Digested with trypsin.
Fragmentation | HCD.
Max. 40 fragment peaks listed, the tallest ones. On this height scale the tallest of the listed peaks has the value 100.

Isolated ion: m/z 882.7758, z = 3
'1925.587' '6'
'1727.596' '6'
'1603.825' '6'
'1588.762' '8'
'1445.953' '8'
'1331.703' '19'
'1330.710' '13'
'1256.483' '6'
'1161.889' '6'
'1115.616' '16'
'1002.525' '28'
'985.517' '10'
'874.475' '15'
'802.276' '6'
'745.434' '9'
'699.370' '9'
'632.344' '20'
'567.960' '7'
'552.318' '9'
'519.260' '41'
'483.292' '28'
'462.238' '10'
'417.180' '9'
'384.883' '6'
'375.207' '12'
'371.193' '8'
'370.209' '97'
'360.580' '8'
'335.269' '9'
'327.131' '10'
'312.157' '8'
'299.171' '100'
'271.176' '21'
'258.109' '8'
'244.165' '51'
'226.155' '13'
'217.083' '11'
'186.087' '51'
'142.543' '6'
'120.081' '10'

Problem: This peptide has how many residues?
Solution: Residues: 24.

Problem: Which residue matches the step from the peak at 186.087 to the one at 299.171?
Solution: The observed gap, 113.084, agrees with the residue mass of leucine or isoleucine (L/I), 113.084.

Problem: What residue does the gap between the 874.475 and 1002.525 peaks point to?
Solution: Observed difference: 128.050. Matching residue: glutamine (Q). Residue mass: 128.059.

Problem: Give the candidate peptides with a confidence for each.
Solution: (+43.01)-AALALSESEQC(+57.02)LSQIQELIGSMPK (almost certain)

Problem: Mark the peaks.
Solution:
299.171,b3
370.209,b4
244.165,y2
186.087,b2
519.260,y5
483.292,b5
1002.525,y9
271.176,a3
632.344,y6
1331.703,y12 13C
1115.616,y10
874.475,y8
226.155,y2-H2O
1330.710,y12
375.207,y3
217.083,int(SE)
462.238,y4
699.370,b7
552.318,b6-H2O
745.434,y7
258.109,int(EQ)
371.193,int(IQE)
1603.825,y14

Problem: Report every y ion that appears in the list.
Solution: y2, y3, y4, y5, y6, y7, y8, y9, y10, y12 and y14.